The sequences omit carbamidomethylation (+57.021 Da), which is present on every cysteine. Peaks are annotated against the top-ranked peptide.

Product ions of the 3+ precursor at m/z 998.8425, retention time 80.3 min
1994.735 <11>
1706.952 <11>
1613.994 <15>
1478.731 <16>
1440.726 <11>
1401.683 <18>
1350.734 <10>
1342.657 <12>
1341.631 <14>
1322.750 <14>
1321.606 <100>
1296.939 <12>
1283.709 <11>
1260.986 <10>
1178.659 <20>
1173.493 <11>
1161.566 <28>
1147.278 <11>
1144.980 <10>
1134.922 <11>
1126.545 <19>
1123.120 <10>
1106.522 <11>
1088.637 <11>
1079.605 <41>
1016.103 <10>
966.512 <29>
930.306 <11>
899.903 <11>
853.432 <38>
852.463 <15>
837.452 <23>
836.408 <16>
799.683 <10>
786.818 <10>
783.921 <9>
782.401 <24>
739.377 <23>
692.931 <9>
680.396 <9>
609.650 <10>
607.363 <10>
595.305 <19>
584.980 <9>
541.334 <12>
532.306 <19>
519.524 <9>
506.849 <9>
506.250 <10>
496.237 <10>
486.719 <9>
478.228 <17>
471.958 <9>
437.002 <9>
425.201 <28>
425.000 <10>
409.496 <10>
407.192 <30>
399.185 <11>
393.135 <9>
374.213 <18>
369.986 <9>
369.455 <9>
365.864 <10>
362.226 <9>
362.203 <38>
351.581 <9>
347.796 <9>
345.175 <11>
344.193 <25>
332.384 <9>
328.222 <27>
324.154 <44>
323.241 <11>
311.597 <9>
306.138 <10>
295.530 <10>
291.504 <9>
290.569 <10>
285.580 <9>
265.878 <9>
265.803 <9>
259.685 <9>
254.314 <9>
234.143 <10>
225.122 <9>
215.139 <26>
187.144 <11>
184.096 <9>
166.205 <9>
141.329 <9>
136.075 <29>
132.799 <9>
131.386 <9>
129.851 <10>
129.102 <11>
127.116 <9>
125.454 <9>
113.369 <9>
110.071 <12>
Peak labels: {"b11": 1321.606, "int PPE": 324.154, "y10": 1079.605, "y3": 362.203, "y8": 853.432, "immonium Y": 136.075, "y9": 966.512, "int PPET": 425.201, "b10": 1161.566, "y3-18": 344.193, "y7": 782.401, "y16^2": 837.452, "y11": 1178.659, "int PPETAV": 595.305, "y5": 532.306, "y8-17": 836.408, "b5": 541.334, "y3-17": 345.175, "y1-18": 129.102, "b16-18^2": 899.903, "int PETA": 399.185, "y13": 1350.734, "int PPETA": 496.237, "y2": 234.143}
Match: KEGILNDDIYCPPETAVLLASYAVQSK (0.90)
Modifications: only the fixed ones
Theoretical neutral mass: 2993.5056 Da
Mass error: +0.0 ppm
Matched intensity: 41%
Bonds covered: 12 of 26
Neutral mass: 2993.506 Da

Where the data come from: The material is from Homo sapiens. The sample: clinical group: histologically normal; time: adult; material: B cells; extract: basic reversed-phase peptide fractionation; method: basic reversed-phase fractionation, LTQ Orbitrap Elite; fraction: 19. The experiment used HCD for fragmentation.